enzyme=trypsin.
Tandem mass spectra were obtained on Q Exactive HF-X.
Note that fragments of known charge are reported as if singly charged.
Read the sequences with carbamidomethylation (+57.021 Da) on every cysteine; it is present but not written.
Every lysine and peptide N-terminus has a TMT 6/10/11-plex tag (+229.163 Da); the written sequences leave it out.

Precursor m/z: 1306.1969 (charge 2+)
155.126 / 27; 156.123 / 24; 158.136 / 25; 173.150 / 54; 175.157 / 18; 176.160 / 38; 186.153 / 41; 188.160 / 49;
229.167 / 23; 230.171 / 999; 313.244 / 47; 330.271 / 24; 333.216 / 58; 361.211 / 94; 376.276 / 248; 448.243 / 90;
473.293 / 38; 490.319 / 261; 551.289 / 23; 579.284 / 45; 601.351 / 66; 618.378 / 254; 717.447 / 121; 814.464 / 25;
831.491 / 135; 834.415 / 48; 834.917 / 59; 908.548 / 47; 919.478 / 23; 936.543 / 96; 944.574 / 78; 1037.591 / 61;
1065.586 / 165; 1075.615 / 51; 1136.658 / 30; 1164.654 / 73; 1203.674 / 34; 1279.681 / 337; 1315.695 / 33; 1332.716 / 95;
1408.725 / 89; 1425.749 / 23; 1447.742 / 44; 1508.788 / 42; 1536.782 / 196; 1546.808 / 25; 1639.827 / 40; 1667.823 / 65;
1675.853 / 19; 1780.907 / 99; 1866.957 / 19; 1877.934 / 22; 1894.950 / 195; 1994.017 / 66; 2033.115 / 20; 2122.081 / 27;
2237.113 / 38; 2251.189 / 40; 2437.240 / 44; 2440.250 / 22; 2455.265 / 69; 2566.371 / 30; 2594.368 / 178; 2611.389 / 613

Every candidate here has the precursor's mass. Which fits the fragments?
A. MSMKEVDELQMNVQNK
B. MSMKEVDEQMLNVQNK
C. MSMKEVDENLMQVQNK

B = MSMKEVDEQMLNVQNK.

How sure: secure
Peaks accounted for: 230.17 is cleaved tag; 2611.39 is parent; 1279.68 is b7; 490.32 is y2; 618.38 is y3; 376.28 is y1; 1536.78 is b9; 1894.95 is b12; 1065.59 is b5; 831.49 is y5; 717.45 is y4; 1780.91 is b11; 936.54 is b4; 1332.72 is y9; 361.21 is b1; 448.24 is b2; 1408.73 is b8; 944.57 is y6; 1164.65 is b6; 601.35 is y3-NH3; 1994.02 is b13; 1667.82 is b10; 1037.59 is a5; 834.92 is b10²⁺+i; 333.22 is a1; 1075.62 is y7; 834.42 is b10²⁺; 908.55 is a4; 579.28 is b3; 1447.74 is y10; 1508.79 is a9; 1639.83 is a10; 2251.19 is y15; 473.29 is y2-NH3; 1203.67 is y8; 1315.70 is y9-NH3; 1136.66 is a6; 2122.08 is b14; 814.46 is y5-NH3; 1546.81 is y11; 551.29 is a3; 1877.93 is b12-NH3; 2033.12 is y13; 1675.85 is y12; 1866.96 is a12